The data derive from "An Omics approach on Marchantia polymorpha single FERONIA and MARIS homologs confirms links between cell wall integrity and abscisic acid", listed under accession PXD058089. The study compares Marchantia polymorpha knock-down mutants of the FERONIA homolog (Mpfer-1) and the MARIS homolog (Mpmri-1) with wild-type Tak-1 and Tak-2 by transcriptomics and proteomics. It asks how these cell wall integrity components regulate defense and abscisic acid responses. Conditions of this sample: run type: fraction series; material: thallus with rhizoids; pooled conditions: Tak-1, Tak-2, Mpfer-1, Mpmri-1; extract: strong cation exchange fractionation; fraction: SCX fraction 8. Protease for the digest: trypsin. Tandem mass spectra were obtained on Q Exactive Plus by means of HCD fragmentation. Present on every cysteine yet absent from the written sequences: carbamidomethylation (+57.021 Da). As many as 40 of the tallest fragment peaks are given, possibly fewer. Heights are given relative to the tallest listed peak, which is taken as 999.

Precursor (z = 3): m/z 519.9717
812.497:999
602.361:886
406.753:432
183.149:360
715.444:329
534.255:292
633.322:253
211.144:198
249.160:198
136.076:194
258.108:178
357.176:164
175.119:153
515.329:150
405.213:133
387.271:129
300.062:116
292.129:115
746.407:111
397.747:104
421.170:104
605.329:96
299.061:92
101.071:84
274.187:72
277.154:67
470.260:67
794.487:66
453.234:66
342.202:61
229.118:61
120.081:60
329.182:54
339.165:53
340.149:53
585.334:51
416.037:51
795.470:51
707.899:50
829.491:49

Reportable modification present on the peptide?
No modifications to list.

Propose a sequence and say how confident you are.
LYQEVIPLSQLVR, 99%

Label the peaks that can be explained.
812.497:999 y7
602.361:886 y5
406.753:432 y7^2
183.149:360 int(IP-CO)
715.444:329 y6
534.255:292 b4
633.322:253 b5
211.144:198 int(IP)
249.160:198 a2
136.076:194 immonium Y
258.108:178 int(QE)
357.176:164 int(QEV)
175.119:153 y1
515.329:150 y4
405.213:133 b3
387.271:129 y3
300.062:116 unknown
292.129:115 int(YQ)
746.407:111 b6
397.747:104 y7-H2O^2
421.170:104 int(YQE)
605.329:96 a5
299.061:92 unknown
101.071:84 immonium Q
274.187:72 y2
277.154:67 b2
470.260:67 int(QEVI)
794.487:66 y7-H2O
453.234:66 unknown
342.202:61 int(EVI)
229.118:61 int(EV)
120.081:60 unknown
329.182:54 int(LSQ)
339.165:53 int(QEV-H2O)
340.149:53 unknown
585.334:51 y5-NH3
416.037:51 unknown
795.470:51 y7-NH3
707.899:50 unknown
829.491:49 unknown

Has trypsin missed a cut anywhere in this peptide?
Count: 0.

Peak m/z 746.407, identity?
That peak, m/z 746.407, is b6: the first 6 residues (LYQEVI), charge 1+.

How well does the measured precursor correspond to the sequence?
The deviation from the calculated m/z of 519.9715 is +0.4 ppm.